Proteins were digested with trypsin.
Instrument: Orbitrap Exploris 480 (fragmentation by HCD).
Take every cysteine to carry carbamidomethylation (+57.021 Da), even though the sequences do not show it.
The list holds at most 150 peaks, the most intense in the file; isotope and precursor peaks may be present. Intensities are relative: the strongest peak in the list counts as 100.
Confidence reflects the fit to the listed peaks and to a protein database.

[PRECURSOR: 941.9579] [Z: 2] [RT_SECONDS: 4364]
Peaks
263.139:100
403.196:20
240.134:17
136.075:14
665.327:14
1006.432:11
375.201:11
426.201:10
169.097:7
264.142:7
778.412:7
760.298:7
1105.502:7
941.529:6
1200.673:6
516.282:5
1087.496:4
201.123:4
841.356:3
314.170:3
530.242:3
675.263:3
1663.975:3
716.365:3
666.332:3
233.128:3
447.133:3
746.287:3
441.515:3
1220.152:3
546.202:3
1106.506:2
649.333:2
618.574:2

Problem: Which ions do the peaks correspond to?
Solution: immonium Y (136.075), int PA (169.097), int LS (201.123), int PAA (240.134), y2 (263.139), y2 iso1 (264.142), b3 (314.170), int PAAY (403.196), y3 (426.201), int SEDD (447.133), b5 (530.242), y6 (665.327), y6 iso1 (666.332), b7 (760.298), y7 (778.412), b8-H2O (841.356), b9 (1006.432), b10-H2O (1087.496), b10 (1105.502), b10 iso1 (1106.506)

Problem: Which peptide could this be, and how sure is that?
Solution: AELSEDDVFVIPAAYPF
Confidence: 0.99
Not ruled out: n/a